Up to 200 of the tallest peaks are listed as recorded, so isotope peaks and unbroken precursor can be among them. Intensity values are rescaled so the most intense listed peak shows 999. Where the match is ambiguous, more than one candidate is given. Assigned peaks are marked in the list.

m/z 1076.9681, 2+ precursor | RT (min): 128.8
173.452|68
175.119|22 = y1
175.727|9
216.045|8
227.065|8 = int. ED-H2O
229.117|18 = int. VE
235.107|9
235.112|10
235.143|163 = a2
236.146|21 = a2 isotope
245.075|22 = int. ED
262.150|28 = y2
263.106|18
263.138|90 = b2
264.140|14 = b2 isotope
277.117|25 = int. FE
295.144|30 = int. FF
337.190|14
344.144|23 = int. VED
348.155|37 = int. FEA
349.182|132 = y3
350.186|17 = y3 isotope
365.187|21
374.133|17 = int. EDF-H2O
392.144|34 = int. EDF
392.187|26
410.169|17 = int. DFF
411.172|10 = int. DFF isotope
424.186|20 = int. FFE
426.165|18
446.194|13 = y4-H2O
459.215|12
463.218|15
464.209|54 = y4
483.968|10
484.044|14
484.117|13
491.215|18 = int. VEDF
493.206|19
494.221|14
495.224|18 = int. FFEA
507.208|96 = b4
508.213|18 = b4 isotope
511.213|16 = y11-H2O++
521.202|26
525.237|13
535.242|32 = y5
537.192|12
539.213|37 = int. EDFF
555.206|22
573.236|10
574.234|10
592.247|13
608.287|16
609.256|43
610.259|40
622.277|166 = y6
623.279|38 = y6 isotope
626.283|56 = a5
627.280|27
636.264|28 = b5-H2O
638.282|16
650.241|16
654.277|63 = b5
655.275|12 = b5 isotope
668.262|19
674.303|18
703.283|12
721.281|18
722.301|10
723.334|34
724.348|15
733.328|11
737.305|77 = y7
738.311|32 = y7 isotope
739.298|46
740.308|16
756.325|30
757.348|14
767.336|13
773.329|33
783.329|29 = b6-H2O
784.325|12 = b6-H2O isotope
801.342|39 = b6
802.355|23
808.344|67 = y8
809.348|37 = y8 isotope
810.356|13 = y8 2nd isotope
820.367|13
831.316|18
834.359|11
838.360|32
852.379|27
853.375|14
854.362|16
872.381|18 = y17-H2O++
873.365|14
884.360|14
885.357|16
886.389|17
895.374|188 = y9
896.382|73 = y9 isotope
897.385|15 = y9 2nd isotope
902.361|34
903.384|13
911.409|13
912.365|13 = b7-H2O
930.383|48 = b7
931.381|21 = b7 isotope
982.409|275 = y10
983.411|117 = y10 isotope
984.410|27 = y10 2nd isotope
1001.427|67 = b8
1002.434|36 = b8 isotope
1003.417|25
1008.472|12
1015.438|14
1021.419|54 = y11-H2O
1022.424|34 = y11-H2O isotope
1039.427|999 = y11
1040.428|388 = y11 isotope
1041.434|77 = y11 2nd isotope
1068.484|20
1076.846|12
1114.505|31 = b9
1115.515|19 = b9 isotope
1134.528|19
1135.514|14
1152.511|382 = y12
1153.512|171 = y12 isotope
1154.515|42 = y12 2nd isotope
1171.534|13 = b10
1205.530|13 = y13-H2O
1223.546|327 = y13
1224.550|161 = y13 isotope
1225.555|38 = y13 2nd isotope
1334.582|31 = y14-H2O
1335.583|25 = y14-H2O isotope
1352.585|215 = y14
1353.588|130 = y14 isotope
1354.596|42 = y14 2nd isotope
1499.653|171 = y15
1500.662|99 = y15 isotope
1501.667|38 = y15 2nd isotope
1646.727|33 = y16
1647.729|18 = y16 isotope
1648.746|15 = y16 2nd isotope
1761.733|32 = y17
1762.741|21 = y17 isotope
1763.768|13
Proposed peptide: YVEDFFEALGSSADSADSSR (confident)
Error: -0.8 ppm
Share of listed intensity explained: 83%
Backbone bonds with an ion: 18 of 19
Precursor neutral mass: 2151.922 Da

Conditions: The sample: material: cell lysate; treatment: vehicle (DMSO); time: 4 h. The proteins were cleaved with trypsin. The peptides were measured on Orbitrap Fusion.